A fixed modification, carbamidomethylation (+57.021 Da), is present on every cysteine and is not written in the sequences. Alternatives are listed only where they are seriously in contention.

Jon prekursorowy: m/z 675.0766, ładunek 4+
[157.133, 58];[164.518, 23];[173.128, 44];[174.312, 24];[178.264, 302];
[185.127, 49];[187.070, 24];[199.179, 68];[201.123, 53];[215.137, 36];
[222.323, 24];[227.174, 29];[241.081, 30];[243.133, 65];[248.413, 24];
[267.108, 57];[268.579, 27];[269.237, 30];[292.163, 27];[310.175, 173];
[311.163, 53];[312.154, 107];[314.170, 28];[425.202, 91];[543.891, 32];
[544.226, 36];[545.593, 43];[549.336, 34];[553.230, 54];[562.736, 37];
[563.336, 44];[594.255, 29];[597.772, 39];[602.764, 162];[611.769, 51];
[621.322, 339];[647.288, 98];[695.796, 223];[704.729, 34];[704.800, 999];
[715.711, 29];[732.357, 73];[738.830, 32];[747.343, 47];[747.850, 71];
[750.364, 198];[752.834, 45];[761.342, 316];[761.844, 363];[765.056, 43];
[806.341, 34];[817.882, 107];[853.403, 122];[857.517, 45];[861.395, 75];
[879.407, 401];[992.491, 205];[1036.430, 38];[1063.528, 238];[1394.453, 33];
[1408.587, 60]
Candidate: EHSSEHVTESVADLLALEEPVDYK [confident]
Modifications: none; Matched intensity: 82%; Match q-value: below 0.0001; From protein: Transporter (SLC6A17, A0A096N2L2); Protein positions: 11-34; Order not fixed by the main ion series: E1-H2, S3-V7, T8-E9, S10-V11, P20-V21, Y23-K24
Fragment assignments: 704.800 = b(13)^2+ | 879.407 = y(7) | 761.844 = b(14)^2+ isotope | 621.322 = y(5) | 761.342 = b(14)^2+ | 1063.528 = y(9) | 695.796 = b(13)-18^2+ | 992.491 = y(8) | 750.364 = y(6) | 310.175 = y(2) | 602.764 = b(11)-18^2+ | 853.403 = b(16)^2+ | 817.882 = b(15)^2+ | 312.154 = int(PVD) | 647.288 = b(12)^2+ | 425.202 = y(3) | 861.395 = y(7)-18 | 732.357 = y(6)-18 | 199.179 = int(LL-28) | 243.133 = int(LE) | 1408.587 = b(13) | 157.133 = int(LA-28) | 267.108 = b(2) | 553.230 = b(10)-18^2+ | 201.123 = int(VT) | 311.163 = y(5)^2+ | 611.769 = b(11)^2+ | 185.127 = int(LA) | 173.128 = int(VT-28) | 545.593 = b(15)^3+ | 1036.430 = b(9) | 215.137 = int(LE-28) | 806.341 = b(7) | 227.174 = int(LL) | 314.170 = int(ALE) | 292.163 = y(2)-18 | 187.070 = int(AD)

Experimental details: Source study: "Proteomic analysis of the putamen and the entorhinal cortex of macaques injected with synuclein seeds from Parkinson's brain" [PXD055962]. Conditions of this sample: organism: Papio (baboon). The protein sample was treated with trypsin for digestion. Instrument and fragmentation method: Orbitrap Fusion Lumos, HCD.